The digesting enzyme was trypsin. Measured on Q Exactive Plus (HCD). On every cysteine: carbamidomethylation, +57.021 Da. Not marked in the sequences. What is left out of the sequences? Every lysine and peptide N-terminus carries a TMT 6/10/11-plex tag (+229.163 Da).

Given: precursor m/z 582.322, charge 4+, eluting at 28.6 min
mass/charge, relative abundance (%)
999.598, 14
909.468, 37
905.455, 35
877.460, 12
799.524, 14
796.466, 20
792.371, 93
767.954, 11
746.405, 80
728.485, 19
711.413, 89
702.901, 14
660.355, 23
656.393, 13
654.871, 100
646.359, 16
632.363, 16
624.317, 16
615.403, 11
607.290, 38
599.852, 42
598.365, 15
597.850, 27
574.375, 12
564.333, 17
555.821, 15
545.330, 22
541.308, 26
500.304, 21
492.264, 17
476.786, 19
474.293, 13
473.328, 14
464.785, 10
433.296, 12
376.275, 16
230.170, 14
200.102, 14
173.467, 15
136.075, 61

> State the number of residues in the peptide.
Residues: 15.

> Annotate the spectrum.
376.275 is y1 +K, 473.328 is y2 +P, 476.786 is y5^2+ +HWR, 541.308 is y6^2+ +E, 597.850 is y7^2+ +I, 654.871 is y8^2+ +N, 711.413 is y9^2+ +L, 767.954 is y10^2+ +L, 796.466 is y11^2+ +G, 492.264 is b2 +FN[+0.9840], 607.290 is b3 +D, 792.371 is b5 +QG, 905.455 is b6 +L, 646.359 is y8-NH3^2+, 702.901 is y9-NH3^2+, 877.460 is a6, 230.170 is tag ion

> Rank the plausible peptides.
#1 FN[+0.9840]DQGLLNIEHWRPK | almost certain, 98%

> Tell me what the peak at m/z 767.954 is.
That peak, m/z 767.954, is y10^2+: the last 10 residues (LLNIEHWRPK), charge 2+.